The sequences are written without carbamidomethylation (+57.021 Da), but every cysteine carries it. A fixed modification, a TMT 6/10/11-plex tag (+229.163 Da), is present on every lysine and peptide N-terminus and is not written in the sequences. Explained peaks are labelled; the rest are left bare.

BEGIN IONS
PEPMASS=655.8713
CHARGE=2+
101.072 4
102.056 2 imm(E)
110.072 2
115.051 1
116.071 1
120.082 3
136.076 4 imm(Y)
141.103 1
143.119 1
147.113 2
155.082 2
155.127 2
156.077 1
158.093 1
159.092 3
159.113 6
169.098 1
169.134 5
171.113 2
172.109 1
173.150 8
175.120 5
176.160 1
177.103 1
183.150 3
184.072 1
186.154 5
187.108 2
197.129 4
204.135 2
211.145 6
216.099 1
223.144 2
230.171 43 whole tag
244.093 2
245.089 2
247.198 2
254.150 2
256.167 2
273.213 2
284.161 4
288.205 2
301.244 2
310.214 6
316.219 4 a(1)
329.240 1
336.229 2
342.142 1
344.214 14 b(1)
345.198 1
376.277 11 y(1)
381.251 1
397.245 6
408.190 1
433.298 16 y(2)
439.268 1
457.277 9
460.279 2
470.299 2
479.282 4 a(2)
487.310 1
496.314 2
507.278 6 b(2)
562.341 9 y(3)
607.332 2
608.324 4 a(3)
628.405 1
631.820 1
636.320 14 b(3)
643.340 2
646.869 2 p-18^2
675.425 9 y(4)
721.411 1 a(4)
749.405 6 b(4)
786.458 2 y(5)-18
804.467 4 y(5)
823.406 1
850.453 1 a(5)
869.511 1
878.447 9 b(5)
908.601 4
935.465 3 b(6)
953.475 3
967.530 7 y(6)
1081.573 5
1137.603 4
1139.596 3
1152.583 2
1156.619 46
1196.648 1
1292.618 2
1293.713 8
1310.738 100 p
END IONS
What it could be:
1) NYELEGK (high)
PTMs: only the fixed ones | Formula: C53[13C]8H97N11[15N]2O18 | Share of listed intensity explained: 56% | Cleavages seen: 6 of 6 | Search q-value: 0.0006 | Taxon: Homo sapiens | Measured neutral mass: 1309.728 Da | Order not shown by the fragments: none

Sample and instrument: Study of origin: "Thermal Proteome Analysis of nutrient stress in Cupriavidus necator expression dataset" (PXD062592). The material is from Cupriavidus necator H16. Sample details: strain: H16; material: cells. Digestion of the proteins employed trypsin. Note that the instrument was Q Exactive. Processing: isotope clusters collapsed and converted to charge 1; other peaks left as measured.